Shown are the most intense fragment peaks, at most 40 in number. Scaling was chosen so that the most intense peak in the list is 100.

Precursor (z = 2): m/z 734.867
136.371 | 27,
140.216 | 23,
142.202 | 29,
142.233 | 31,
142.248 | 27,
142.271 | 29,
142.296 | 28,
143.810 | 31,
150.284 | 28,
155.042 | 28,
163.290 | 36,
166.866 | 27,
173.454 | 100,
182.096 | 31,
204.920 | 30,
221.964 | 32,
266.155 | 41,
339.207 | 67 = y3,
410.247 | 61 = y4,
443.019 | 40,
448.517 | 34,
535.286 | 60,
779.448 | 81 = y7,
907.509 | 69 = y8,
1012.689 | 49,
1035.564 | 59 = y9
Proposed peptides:
  ASM[Oxidation]QQQQQLASAR[Label:13C(6)] (0.85)
  other (0.15)
Modified residues: oxidation on M3 and a heavy SILAC label on R13
Molecular formula: C51[13C]6H99N21O22S
Calculated monoisotopic mass: 1467.7196 Da
Matched intensity: 31%
Bond coverage: 5 of 12
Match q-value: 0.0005
From protein: Chromatin target of PRMT1 protein (CHTOP, Q9Y3Y2)
Organism: Homo sapiens
Measured neutral mass: 1467.719 Da

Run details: The biological source of the sample is Homo sapiens. The sample: strain: HEK293T; material: cells; extract: FLAG pull-down of PP7-tagged RNA. enzyme=trypsin. Instrument: Orbitrap Fusion (fragmentation by HCD).